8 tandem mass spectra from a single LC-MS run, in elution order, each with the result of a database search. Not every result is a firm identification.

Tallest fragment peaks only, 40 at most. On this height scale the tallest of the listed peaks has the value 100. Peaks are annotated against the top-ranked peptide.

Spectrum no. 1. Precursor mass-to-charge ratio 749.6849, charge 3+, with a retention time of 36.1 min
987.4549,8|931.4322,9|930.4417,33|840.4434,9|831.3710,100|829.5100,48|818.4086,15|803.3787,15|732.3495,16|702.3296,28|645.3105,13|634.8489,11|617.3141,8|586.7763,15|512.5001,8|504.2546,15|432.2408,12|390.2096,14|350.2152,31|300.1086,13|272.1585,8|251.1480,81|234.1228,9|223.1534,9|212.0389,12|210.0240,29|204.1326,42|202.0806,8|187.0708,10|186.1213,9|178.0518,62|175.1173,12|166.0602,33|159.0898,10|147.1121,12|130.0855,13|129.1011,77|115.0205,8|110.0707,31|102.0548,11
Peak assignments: 147.1121 = y1; 204.1326 = y2; 390.2096 = y3; 504.2546 = y4; 818.4086 = y7; 645.3105 = b5; 702.3296 = b6; 831.3710 = b7; 930.4417 = b8; 987.4549 = b9; 586.7763 = b11^2; 129.1011 = y1-H2O; 130.0855 = y1-NH3; 186.1213 = y2-H2O; 617.3141 = a5; 803.3787 = a7; 272.1585 = int(ATV); 102.0548 = E immonium; 159.0898 = W immonium
Putative IDs: {"(+57.02)-C(+57.02)RATVGEVGNAEQSNINWGK": "50%"}

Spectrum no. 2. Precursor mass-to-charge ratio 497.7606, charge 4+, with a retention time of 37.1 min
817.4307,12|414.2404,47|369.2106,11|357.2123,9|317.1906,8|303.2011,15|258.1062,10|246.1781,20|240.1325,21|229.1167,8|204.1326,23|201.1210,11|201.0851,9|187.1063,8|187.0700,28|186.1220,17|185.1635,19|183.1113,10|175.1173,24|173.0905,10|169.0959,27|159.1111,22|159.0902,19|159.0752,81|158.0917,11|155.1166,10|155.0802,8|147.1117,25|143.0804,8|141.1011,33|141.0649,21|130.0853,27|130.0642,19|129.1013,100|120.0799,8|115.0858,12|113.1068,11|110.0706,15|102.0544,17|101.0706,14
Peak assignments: 175.1173 = y1; 317.1906 = y3; 414.2404 = y4; 817.4307 = b8; 158.0917 = y1-NH3; 185.1635 = a2; 101.0706 = Q immonium; 102.0544 = E immonium; 110.0706 = H immonium; 159.0902 = W immonium
Putative IDs: {"LVATTHGHEAGWAQLPAAR selected as M+2": "60%"}

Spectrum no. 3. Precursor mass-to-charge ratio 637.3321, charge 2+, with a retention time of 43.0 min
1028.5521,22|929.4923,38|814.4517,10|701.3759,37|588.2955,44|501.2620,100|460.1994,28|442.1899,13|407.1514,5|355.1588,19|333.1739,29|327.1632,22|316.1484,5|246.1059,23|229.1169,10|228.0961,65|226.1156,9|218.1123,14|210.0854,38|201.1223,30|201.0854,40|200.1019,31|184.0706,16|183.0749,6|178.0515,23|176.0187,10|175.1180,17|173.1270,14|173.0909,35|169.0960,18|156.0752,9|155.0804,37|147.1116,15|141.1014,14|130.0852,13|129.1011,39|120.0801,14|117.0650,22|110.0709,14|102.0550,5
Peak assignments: 147.1116 = y1; 333.1739 = y3; 501.2620 = y5; 588.2955 = y6; 701.3759 = y7; 814.4517 = y8; 929.4923 = y9; 1028.5521 = y10; 246.1059 = b2; 460.1994 = b4; 129.1011 = y1-H2O; 130.0852 = y1-NH3; 316.1484 = y3-NH3; 228.0961 = b2-H2O; 327.1632 = b3-H2O; 442.1899 = b4-H2O; 117.0650 = a1; 218.1123 = a2; 141.1014 = int(PA-CO); 169.0960 = int(PA); 173.1270 = int(TV-CO); 201.1223 = int(TV); 226.1156 = int(PAG); 229.1169 = int(DI); 355.1588 = int(PAGE); 102.0550 = E immonium
Putative IDs: {"(+57.02)-STVDILSPAGEK": "65%"}

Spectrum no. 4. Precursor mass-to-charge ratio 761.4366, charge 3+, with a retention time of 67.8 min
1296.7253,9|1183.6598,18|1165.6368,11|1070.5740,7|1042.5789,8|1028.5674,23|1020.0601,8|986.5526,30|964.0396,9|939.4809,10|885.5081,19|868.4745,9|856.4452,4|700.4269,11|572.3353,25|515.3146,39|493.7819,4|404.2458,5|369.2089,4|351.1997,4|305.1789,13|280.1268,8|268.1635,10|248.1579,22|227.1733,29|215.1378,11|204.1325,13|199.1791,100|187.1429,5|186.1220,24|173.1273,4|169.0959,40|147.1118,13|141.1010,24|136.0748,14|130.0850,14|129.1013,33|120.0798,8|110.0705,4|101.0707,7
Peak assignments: 147.1118 = y1; 248.1579 = y2; 515.3146 = y5; 700.4269 = y6; 885.5081 = y8; 986.5526 = y9; 493.7819 = y9^2; 964.0396 = y18^2; 1028.5674 = y19^2; 227.1733 = b2; 868.4745 = b8; 1183.6598 = b11; 129.1013 = y1-H2O; 130.0850 = y1-NH3; 1020.0601 = y19-NH3^2; 1165.6368 = b11-H2O; 199.1791 = a2; 141.1010 = int(PA-CO); 169.0959 = int(PA); 187.1429 = int(LT-CO); 215.1378 = int(LT); 268.1635 = int(PAV); 369.2089 = int(PAVT); 101.0707 = Q immonium
Putative IDs: {"LIEGAIRDLTTITGQK(+57.02)PAVTK": "55%", "LIEGAIRDLTTITGQKPAVTK(+57.02)": "5%"}

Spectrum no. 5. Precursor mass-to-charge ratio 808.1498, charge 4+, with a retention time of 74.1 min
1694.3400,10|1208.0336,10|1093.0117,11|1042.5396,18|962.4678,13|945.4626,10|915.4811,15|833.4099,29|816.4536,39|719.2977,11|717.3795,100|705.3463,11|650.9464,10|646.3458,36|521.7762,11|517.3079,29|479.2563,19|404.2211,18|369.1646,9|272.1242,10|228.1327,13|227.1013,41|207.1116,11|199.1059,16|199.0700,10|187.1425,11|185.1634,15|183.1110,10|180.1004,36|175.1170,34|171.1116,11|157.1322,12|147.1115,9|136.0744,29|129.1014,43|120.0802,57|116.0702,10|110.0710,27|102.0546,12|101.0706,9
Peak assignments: 175.1170 = y1; 404.2211 = y4; 517.3079 = y5; 646.3458 = y6; 717.3795 = y7; 816.4536 = y8; 1042.5396 = y10; 521.7762 = y10^2; 1093.0117 = b21^2; 171.1116 = int(VA); 199.1059 = int(PE-CO); 227.1013 = int(PE); 228.1327 = int(AGV); 101.0706 = Q immonium; 102.0546 = E immonium; 110.0710 = H immonium; 120.0802 = F immonium
Putative IDs: {"LM(+15.99)EDAGVDATRHIIQGGAAFDPEVAEITGAR selected as M+3": "60%"}

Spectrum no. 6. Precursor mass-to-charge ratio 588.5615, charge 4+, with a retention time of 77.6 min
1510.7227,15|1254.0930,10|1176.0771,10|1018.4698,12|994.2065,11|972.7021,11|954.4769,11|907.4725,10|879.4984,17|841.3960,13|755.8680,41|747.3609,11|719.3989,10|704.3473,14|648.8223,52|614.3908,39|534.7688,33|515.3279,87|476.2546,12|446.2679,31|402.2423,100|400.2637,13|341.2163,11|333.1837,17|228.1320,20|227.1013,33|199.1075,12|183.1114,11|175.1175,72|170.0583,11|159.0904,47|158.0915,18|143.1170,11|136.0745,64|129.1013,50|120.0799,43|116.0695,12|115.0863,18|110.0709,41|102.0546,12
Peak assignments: 175.1175 = y1; 402.2423 = y4; 515.3279 = y5; 614.3908 = y6; 476.2546 = b4; 704.3473 = b6; 841.3960 = b7; 954.4769 = b8; 534.7688 = b9^2; 648.8223 = b11^2; 1510.7227 = b13; 755.8680 = b13^2; 158.0915 = y1-NH3; 747.3609 = b13-NH3^2; 199.1075 = int(PE-CO); 227.1013 = int(PE); 228.1320 = int(LN); 341.2163 = int(LNL); 102.0546 = E immonium; 110.0709 = H immonium; 136.0745 = Y immonium
Putative IDs: {"VYGRPMHLNLDVDPEVLGGIR selected as M+1": "90%"}

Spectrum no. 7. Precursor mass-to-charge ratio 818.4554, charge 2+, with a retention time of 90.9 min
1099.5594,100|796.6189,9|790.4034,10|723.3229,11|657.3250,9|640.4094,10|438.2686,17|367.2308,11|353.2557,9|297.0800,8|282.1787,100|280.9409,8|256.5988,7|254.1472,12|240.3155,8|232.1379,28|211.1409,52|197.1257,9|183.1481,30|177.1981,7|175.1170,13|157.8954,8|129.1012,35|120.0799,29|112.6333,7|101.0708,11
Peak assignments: 175.1170 = y1; 232.1379 = y2; 1099.5594 = y11; 254.1472 = b2; 367.2308 = b3; 438.2686 = b4; 129.1012 = a1; 282.1787 = int(PIA)
Putative IDs: {"(+43.01)-LPIAVPAGVDVTIDGR": "35%"}

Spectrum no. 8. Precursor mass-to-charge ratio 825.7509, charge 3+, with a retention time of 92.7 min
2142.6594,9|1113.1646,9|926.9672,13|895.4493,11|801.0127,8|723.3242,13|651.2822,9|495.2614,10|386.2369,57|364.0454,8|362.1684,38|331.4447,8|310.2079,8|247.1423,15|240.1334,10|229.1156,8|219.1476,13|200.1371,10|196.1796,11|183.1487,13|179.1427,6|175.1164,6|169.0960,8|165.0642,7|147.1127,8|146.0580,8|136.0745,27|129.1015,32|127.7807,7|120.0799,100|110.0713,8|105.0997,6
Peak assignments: 147.1127 = y1; 386.2369 = y4; 926.9672 = y17^2; 247.1423 = b2; 362.1684 = b3; 129.1015 = y1-H2O; 200.1371 = y2-H2O; 219.1476 = a2; 169.0960 = int(PA); 229.1156 = int(DL); 240.1334 = int(PAA); 110.0713 = H immonium; 120.0799 = F immonium
Putative IDs: {"VFDLFPM(+15.99)TAHVEC(+57.02)VAILEPAAK selected as M+1": "60%"}

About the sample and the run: This sample is of Streptomyces coelicolor A3(2) origin. The study tests whether the antibiotic-responsive transcription factor WblC (WhiB7) changes the protein composition of ribosomes during tetracycline stress in Streptomyces coelicolor. 70S ribosome fractions from untreated wild type, tetracycline-treated wild type and tetracycline-treated ΔwblC cells were compared by label-free quantitative proteomics. Digested with trypsin. MS instrument: Q Exactive | fragmentation: HCD.